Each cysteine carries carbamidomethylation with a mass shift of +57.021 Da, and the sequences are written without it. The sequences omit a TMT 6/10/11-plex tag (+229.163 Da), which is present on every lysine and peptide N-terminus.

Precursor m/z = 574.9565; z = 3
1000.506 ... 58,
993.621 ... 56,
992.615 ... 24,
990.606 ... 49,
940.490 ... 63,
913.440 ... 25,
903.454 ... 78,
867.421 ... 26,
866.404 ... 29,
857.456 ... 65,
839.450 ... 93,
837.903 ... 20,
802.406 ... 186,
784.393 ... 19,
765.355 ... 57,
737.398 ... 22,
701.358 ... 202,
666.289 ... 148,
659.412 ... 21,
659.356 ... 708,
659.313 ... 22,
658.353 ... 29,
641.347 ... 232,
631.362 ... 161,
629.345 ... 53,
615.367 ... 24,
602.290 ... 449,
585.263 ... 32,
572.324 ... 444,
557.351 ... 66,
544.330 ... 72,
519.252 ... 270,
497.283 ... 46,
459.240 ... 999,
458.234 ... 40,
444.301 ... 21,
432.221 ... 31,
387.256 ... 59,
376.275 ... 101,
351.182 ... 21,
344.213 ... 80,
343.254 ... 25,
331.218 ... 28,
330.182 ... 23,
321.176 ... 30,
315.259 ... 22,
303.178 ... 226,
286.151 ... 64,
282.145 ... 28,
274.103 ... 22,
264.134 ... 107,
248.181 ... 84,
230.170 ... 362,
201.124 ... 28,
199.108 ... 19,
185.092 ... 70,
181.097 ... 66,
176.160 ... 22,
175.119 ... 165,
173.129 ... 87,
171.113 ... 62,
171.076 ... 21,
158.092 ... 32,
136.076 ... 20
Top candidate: NDLSPTTVM(+15.99)SEGAR
ID confidence: confident, 99%
Modifications: oxidation on M9
Molecular formula: C67[13C]4H120N19[15N]O27S
Calculated monoisotopic mass: 1721.8457 Da
Precursor mass error: +1.1 ppm
Source protein: Flavin reductase (NADPH) (BLVRB, P30043)
Residues: 79-92
Protein's organism: Homo sapiens
Observed mass: 1721.848 Da
Residues the ladder does not order: P5-T6, G12-A13
Ions assigned: 175.119 [y1], 303.178 [y3], 432.221 [y4], 519.252 [y5], 666.289 [y6], 765.355 [y7], 866.404 [y8], 344.213 [b1], 459.240 [b2], 572.324 [b3], 659.356 [b4], 857.456 [b6], 158.092 [y1-NH3], 286.151 [y3-NH3], 602.290 [y6-CH4SO], 701.358 [y7-CH4SO], 802.406 [y8-CH4SO], 903.454 [y9-CH4SO], 1000.506 [y10-CH4SO], 641.347 [b4-H2O], 839.450 [b6-H2O], 940.490 [b7-H2O], 544.330 [a3], 631.362 [a4], 171.113 [internal PT-CO], 173.129 [internal LS-CO], 181.097 [internal PT-H2O], 185.092 [internal SP], 199.108 [internal PT], 201.124 [internal LS], 274.103 [internal SEG], 230.170 [tag ion]

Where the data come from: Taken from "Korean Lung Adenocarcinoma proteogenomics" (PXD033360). Sample source (organism): Homo sapiens. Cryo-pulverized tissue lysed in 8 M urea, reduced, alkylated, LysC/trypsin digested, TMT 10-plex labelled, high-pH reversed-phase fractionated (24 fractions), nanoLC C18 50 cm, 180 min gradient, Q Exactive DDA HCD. Recorded for this sample: material: lung tissue; clinical group: never-smoker lung adenocarcinoma without EGFR or ALK alteration; extract: tryptic peptides, high-pH reversed-phase fraction, global proteome; fraction: 18. Proteolysis: trypsin. MS/MS on Q Exactive, fragmentation by HCD.